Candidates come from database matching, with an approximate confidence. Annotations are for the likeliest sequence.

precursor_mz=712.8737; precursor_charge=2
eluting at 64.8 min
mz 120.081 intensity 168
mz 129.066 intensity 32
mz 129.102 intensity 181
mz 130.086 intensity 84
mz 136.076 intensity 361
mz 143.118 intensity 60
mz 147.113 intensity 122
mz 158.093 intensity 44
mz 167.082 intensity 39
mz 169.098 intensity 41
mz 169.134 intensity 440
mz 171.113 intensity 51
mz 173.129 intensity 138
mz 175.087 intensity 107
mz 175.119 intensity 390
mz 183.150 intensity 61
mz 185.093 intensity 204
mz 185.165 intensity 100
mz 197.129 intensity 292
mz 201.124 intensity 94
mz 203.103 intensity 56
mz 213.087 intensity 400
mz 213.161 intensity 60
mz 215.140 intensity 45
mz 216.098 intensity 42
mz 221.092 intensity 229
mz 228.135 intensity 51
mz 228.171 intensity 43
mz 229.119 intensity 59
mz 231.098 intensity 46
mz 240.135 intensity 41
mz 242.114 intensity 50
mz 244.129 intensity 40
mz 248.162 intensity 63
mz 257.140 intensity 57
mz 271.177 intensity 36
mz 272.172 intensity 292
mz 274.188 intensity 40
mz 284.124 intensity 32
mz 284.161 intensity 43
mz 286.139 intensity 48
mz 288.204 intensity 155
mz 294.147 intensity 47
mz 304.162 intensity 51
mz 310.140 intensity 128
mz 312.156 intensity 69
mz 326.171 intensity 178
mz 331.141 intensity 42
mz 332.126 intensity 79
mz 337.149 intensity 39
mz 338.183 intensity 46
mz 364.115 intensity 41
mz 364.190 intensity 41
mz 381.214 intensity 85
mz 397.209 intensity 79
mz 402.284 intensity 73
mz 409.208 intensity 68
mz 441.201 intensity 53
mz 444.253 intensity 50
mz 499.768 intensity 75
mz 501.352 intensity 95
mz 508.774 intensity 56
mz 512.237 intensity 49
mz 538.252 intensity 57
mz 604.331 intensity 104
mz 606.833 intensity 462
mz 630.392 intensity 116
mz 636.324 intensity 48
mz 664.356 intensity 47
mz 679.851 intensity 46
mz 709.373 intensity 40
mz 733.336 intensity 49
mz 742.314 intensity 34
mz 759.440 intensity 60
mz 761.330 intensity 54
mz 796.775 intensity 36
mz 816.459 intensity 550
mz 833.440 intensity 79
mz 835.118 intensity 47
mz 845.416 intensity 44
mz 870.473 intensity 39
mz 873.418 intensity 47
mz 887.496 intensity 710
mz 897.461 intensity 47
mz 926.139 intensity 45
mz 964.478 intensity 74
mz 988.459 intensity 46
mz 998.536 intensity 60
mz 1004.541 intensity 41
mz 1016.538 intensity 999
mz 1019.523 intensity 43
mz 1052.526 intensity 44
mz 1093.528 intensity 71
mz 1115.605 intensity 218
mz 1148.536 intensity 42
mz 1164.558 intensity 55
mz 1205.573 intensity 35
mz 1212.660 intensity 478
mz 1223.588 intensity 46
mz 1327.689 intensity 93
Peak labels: 129.066 = internal AG | 158.093 = y1-NH3+ | 169.134 = internal PV-CO | 175.119 = y1+ | 185.093 = a2+ | 197.129 = internal PV | 201.124 = internal VE-CO | 213.087 = b2+ | 228.171 = internal VK | 229.119 = internal VE | 274.188 = y2+ | 310.140 = b3+ | 312.156 = internal DPV | 326.171 = internal PVE | 381.214 = a4+ | 397.209 = internal PVEA | 402.284 = y3+ | 409.208 = b4+ | 441.201 = internal DPVE | 444.253 = y8++ | 499.768 = y9-H2O++ | 501.352 = y4+ | 508.774 = y9++ | 538.252 = b5+ | 606.833 = y11++ | 630.392 = y5+ | 759.440 = y6+ | 816.459 = y7+ | 870.473 = y8-NH3+ | 887.496 = y8+ | 998.536 = y9-H2O+ | 1016.538 = y9+ | 1115.605 = y10+ | 1212.660 = y11+ | 1327.689 = y12+
Putative IDs:
1. PDPVEAGEEVKVR [0.99]
Theoretical neutral mass: 1423.7307 Da
Explained intensity: 60%
Source protein: Protein-glutamine gamma-glutamyltransferase 2 (TGM2, P21980)
Location: 639-651
Taxon: Homo sapiens
Precursor neutral mass: 1423.733 Da
Stretches of unproven order: none

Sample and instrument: The sample is from Homo sapiens. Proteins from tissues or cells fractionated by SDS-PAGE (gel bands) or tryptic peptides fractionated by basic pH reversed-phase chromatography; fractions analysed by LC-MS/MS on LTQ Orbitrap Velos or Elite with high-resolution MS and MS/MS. Fragmentation was done with HCD.